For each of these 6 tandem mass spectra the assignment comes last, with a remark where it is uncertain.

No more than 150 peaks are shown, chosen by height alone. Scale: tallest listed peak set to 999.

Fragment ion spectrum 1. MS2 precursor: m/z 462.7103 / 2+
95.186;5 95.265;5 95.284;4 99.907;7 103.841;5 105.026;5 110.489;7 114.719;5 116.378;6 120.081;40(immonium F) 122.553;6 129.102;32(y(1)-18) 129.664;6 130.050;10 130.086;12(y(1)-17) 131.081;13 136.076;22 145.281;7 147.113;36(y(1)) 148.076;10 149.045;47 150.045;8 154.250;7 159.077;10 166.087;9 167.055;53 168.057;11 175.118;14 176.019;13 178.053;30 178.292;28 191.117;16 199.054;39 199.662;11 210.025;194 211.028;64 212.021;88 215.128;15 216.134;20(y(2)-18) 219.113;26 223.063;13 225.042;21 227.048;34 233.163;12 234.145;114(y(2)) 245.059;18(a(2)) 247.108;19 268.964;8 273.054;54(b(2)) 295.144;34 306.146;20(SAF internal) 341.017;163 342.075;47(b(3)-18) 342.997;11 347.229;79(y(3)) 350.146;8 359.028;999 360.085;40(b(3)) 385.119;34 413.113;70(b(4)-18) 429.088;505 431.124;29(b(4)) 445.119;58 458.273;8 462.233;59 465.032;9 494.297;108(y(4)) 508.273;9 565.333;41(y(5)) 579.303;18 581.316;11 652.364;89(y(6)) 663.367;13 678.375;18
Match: C[Pyro-carbamidomethyl]ESAFLSK
Match probability: 0.75
Close rivals: none close
Precursor neutral mass: 923.406 Da

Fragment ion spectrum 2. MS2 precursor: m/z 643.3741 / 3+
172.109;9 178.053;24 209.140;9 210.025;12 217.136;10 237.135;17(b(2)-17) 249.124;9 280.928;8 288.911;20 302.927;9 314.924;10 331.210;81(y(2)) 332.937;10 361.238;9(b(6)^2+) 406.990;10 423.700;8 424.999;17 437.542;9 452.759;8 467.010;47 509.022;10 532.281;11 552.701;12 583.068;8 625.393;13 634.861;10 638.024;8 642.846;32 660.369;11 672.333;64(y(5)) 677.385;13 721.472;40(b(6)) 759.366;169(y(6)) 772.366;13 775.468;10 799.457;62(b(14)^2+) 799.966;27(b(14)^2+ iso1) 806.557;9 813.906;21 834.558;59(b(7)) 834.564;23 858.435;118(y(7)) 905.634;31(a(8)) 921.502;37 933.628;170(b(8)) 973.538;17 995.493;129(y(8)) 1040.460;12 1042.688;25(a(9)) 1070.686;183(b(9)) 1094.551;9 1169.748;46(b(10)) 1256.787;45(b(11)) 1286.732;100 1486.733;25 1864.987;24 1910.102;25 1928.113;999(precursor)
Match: RPLILQLVHVSPEDK[Formyl]R
Match probability: 0.40
Close rivals: none close
Precursor neutral mass: 1927.100 Da

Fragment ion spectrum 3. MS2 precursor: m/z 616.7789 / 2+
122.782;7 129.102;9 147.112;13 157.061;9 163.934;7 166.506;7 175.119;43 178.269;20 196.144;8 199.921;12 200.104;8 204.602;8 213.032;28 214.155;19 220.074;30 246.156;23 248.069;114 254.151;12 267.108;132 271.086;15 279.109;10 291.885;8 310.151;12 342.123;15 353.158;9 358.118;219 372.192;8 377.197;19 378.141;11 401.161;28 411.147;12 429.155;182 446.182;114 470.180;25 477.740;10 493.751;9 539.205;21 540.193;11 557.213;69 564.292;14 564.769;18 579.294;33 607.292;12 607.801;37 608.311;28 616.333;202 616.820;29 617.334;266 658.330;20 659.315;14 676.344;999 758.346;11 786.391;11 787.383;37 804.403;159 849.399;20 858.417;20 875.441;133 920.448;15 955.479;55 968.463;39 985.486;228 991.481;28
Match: no confident match
Precursor neutral mass: 1231.543 Da

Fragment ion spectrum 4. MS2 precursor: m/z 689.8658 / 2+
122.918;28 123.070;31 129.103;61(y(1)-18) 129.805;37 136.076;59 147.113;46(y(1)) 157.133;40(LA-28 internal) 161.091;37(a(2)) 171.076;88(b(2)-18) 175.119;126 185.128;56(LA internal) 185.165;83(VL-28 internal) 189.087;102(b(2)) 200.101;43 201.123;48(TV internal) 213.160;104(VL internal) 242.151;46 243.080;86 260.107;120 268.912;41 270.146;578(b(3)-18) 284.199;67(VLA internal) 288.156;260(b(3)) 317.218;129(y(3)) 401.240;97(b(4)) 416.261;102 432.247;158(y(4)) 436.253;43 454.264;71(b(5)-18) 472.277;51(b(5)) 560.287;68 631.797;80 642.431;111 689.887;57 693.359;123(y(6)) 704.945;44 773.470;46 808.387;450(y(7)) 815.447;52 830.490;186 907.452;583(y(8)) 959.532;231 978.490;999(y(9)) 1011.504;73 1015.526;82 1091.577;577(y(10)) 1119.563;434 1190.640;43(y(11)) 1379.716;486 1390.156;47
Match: STVLAVDNFN[Deamidated]GIK
Match probability: 0.99
Close rivals: none close
Monoisotopic mass: 1377.7140 Da | Mass error: +2.2 ppm | Precursor neutral mass: 1377.717 Da | Order not shown by the fragments: S1-T2, N8-F9, G11-I12

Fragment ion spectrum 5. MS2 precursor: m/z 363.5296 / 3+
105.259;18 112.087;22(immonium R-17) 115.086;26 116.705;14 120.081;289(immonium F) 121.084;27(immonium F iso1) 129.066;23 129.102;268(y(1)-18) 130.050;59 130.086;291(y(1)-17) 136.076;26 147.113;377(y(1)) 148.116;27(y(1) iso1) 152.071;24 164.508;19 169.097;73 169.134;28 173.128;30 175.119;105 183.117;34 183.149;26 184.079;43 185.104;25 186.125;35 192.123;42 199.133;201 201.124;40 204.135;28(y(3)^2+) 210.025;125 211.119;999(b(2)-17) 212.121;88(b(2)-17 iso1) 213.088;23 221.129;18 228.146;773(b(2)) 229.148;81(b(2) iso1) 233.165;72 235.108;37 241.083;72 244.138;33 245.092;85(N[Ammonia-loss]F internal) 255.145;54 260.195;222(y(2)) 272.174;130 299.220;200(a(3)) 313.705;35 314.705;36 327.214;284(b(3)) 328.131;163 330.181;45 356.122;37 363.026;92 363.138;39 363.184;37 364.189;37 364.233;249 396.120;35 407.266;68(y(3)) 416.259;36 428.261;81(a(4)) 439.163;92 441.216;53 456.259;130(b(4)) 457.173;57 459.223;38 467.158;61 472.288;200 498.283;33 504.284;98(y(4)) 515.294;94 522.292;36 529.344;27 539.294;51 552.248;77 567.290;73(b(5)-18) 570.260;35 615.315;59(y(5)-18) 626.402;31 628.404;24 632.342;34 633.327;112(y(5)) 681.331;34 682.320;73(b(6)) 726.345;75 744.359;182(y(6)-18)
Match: ARVEEN[Ammonia-loss]FLK
Match probability: 0.75
Close rivals: none close
Precursor neutral mass: 1087.567 Da

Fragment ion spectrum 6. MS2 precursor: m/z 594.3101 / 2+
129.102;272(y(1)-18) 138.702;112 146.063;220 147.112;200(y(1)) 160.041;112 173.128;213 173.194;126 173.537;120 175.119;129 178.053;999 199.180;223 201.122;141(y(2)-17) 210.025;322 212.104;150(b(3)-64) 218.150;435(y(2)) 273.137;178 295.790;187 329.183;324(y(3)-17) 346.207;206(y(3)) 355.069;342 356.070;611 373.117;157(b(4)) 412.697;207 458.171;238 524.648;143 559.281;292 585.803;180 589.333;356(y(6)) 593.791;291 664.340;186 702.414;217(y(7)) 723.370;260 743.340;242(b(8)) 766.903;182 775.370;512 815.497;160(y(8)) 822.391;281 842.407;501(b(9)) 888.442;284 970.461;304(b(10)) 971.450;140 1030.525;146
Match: M[Oxidation]GAD[Dehydrated]LLGSVQAK
Match probability: 0.85
Close rivals: none close
Monoisotopic mass: 1186.6016 Da | Mass error: +3.4 ppm | Precursor neutral mass: 1186.606 Da | Order not shown by the fragments: M1-D4, G7-S8

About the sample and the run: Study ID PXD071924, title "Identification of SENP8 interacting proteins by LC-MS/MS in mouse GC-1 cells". Sample organism: Mus musculus. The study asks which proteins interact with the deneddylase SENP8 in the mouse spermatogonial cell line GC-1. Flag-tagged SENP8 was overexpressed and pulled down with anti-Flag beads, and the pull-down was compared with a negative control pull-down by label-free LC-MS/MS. Enzyme: trypsin. Data acquired on Orbitrap Fusion Lumos. Charge deconvolution was applied to those fragments whose charge was readable.